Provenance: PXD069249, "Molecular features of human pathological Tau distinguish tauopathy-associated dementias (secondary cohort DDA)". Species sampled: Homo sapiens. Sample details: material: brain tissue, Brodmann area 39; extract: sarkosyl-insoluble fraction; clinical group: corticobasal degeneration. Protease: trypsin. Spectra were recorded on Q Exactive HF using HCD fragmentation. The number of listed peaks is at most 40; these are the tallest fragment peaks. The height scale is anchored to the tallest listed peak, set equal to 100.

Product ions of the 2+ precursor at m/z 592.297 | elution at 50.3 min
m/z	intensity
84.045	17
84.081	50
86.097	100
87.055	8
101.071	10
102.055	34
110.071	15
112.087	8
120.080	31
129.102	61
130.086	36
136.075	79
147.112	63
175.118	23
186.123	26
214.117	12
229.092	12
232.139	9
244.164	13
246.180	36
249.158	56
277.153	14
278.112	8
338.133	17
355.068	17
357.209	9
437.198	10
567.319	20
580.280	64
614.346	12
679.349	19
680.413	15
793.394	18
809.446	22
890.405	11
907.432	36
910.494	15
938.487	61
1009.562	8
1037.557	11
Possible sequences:
- LYNNVSNFGR | 99%
PTMs: none
Formula: C52H78N16O16
Matched intensity: 49%
Bond coverage: 6 of 9
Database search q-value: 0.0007
Protein: Clathrin heavy chain 1 (CLTC, Q00610)
Protein positions: 1217-1226
Protein's organism: Homo sapiens
Observed mass: 1182.579 Da
Peptide ends: one end was not made by the enzyme
Order taken from the database: L1-Y2, S6-F8
Peak annotations:
- immonium L/I, 86.097
- immonium N, 87.055
- immonium R-NH3, 112.087
- immonium F, 120.080
- immonium Y, 136.075
- y1, 175.118
- int(NV-CO), 186.123
- int(NV), 214.117
- int(NN), 229.092
- y2, 232.139
- a2, 249.158
- b2, 277.153
- int(YN), 278.112
- y5, 580.280
- y6, 679.349
- y7, 793.394
- y8-NH3, 890.405
- y8, 907.432